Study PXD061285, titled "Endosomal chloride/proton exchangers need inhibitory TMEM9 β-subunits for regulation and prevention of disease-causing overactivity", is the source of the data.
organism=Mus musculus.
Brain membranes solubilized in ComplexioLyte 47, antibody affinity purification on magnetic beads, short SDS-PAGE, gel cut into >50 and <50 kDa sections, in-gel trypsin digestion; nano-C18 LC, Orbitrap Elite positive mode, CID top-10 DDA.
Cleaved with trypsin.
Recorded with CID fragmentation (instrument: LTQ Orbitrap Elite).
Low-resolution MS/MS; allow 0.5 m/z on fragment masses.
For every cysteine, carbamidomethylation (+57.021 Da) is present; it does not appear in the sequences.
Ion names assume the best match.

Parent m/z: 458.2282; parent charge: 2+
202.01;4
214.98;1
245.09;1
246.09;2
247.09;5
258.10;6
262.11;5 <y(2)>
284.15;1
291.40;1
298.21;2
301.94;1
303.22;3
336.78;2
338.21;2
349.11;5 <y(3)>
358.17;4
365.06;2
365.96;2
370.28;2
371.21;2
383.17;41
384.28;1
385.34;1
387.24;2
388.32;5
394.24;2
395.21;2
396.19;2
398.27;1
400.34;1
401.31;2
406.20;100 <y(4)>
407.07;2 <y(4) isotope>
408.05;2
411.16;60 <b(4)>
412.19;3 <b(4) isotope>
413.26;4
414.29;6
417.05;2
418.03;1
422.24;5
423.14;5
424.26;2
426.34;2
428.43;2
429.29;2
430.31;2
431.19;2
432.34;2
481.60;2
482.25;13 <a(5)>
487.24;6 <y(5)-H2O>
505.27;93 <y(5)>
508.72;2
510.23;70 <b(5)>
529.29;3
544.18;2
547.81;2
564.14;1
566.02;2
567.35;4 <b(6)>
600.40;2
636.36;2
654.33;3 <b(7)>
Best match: (pyro)-QEGIVGSSR [0.99]
Calculated mass: 914.4458 Da
Precursor error: -4.3 ppm
Share of listed intensity explained: 70%
Bonds covered: 4 of 8
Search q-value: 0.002
Species: Mus musculus
Neutral mass: 914.442 Da